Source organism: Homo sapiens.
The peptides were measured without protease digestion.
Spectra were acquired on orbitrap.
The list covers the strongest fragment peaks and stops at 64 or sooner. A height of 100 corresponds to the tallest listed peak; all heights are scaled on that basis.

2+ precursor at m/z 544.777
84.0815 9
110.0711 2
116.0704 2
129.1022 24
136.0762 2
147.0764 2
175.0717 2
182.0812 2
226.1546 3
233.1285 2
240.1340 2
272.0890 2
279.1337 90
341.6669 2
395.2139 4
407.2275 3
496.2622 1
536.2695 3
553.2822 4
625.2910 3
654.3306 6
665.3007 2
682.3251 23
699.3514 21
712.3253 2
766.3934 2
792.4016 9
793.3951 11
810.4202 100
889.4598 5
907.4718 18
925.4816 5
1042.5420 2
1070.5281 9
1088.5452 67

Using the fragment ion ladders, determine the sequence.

The neutral mass calculated from the precursor m/z 544.777 and charge 2+ is 1087.539 Da.

Here is the y series, read from the C-terminus and starting from water plus a proton (19.018):
y1 182.0812: +163.0634 = Y
y2 279.1337: +97.0525 = P
y3 407.2275: +128.0938 = K
y4 536.2695: +129.0420 = E
End of the y ladder to MH+: 552.28 = a gap that this step does not resolve

b ladder as read from the N-terminus, with a proton (1.007) as the base:
b(n) 395.2139: +394.2066 = a gap that this step does not resolve
b(n) 496.2622: +101.0483 = T
b(n) 553.2822: +57.0200 = G
b(n) 682.3251: +129.0429 = E
b(n) 810.4202: +128.0951 = K
b(n) 907.4718: +97.0516 = P
Gap between the last b ion and the whole peptide (MH+, less water): 163.06 = Y

These steps get as far as [394.2066 Da]TGEKPY, leaving the gaps open.

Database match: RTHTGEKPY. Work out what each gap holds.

394.2066 Da is RTH, whose residues add up to 394.208.
The peptide's calculated mass is 1087.541 Da.

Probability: 0.99
What each peak is: b7 (810.4202), y2 (279.1337), p (1088.5452), b6 (682.3251), b8 (907.4718), b7-NH3 (793.3951), Imm-K-NH3 (84.0815), b7-H2O (792.4016), a6 (654.3306), b8-H2O (889.4598), b5 (553.2822), b3 (395.2139), y4 (536.2695), y3 (407.2275), int. KP (226.1546), b6-NH3 (665.3007), Imm-H (110.0711), Imm-Y (136.0762), y1 (182.0812), b6²⁺ (341.6669), b4 (496.2622)